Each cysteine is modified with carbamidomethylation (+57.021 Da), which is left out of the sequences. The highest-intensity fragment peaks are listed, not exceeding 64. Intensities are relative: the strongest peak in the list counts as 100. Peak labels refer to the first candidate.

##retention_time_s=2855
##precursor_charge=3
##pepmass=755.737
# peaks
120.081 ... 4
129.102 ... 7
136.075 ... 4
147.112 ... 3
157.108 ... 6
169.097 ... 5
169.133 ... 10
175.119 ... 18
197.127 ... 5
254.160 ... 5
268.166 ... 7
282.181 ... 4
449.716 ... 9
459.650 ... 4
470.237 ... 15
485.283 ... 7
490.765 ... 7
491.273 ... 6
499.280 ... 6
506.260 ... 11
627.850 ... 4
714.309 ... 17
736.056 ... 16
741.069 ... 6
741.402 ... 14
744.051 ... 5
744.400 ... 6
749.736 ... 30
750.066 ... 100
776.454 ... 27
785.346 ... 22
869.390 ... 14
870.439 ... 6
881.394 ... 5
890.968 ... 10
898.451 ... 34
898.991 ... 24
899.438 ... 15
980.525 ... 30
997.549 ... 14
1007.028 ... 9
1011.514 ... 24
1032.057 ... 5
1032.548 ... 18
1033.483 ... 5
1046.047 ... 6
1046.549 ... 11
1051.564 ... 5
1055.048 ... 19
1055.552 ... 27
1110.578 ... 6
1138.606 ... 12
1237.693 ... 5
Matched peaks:
175.119	y1 +R
485.283	y4 +PNV
997.549	y9
499.280	y9²⁺
627.850	y12²⁺ +VSA
776.454	y15²⁺ +AIL
1055.048	y20²⁺
254.160	b2 +RP
470.237	b4 +TD
714.309	b6 +ED
785.346	b7 +A
449.716	b8²⁺ +I
1011.514	b9 +L
506.260	b9²⁺
1110.578	b10 +V
890.968	b17²⁺
1046.047	b20²⁺ +PNV
157.108	y1-H2O
980.525	y9-NH3
490.765	y9-NH3²⁺
1051.564	y10-NH3
1138.606	y11-NH3
1046.549	y20-NH3²⁺
881.394	b8-NH3
749.736	parent-H2O³⁺
750.066	parent-NH3³⁺
169.097	internal AP
1055.552	y20²⁺ iso1
First choice: RPTDEDAILVSAPATSRPNVR [0.99]
Modifications: none
Monoisotopic mass: 2264.1873 Da
Share of listed intensity explained: 66%
Bonds covered: 11 of 20
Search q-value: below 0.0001
Protein: protein-serine/threonine phosphatase (TGME49_270320, A0A125YZH2)
Location: 186-206
Order not shown by the fragments: T3-D4, E5-D6, S11-A12, P13-R17, P18-V20

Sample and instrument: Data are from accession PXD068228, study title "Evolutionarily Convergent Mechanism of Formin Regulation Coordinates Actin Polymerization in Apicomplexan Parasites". The biological source of the sample is Toxoplasma gondii ME49. Experimental condition: strain: ME49; extract: in-gel tryptic digest. The enzyme used for digestion was trypsin. MS used: Orbitrap Eclipse.